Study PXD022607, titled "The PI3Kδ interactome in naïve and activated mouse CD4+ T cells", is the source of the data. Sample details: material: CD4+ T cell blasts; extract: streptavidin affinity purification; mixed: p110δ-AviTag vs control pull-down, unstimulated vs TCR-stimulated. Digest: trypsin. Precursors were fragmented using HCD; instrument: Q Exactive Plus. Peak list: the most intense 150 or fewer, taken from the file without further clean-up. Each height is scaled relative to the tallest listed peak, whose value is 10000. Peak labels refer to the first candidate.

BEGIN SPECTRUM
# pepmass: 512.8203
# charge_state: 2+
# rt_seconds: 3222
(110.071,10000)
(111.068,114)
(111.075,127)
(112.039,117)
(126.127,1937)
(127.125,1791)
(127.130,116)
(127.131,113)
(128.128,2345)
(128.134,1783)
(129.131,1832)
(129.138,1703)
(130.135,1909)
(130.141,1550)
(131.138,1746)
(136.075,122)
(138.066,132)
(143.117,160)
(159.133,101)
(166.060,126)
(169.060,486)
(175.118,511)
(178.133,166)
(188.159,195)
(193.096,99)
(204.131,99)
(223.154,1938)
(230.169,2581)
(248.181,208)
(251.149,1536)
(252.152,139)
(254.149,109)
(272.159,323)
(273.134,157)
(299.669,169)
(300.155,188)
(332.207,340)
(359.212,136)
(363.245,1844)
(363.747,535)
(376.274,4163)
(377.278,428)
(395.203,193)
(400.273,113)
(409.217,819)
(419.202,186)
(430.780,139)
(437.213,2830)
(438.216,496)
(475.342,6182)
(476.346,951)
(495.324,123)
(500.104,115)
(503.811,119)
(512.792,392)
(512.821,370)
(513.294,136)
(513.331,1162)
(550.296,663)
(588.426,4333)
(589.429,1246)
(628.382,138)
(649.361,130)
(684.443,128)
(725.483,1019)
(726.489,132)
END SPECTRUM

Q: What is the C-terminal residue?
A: Lysine, symbol K.

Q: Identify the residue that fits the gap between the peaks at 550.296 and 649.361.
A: The peaks are 99.065 apart, matching valine (V) with residue mass 99.068.

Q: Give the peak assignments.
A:
376.27  y1
475.34  y2
588.43  y3
725.48  y4
363.25  y4(2+)
300.16  b3
437.21  b4
550.30  b5
649.36  b6
419.20  b4-H2O
272.16  a3
409.22  a4
503.81  precursor-H2O(2+)
512.82  precursor(2+)
223.15  int. HL-CO
251.15  int. HL
110.07  immonium H
230.17  intact tag
126.13  reporter
127.13  reporter
127.13  reporter
127.13  reporter
128.13  reporter
128.13  reporter
129.13  reporter
129.14  reporter
130.14  reporter
130.14  reporter
131.14  reporter
111.08  immonium H isotope
252.15  int. HL isotope
363.75  y4(2+) isotope
377.28  y1 isotope
438.22  b4 isotope
476.35  y2 isotope
589.43  y3 isotope
726.49  y4 isotope

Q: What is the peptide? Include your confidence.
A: EIGHLVK(+229.16)
Chance of being right: 85%

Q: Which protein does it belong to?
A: Uncharacterized protein (Gm20038, Q3UPM0), residues 96 to 102.

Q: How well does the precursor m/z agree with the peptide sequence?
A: The mass error is -1.9 ppm, as the calculated m/z is 512.8213.

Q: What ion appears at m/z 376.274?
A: Identity of m/z 376.274: y1 - the last residue (K), charge 1+.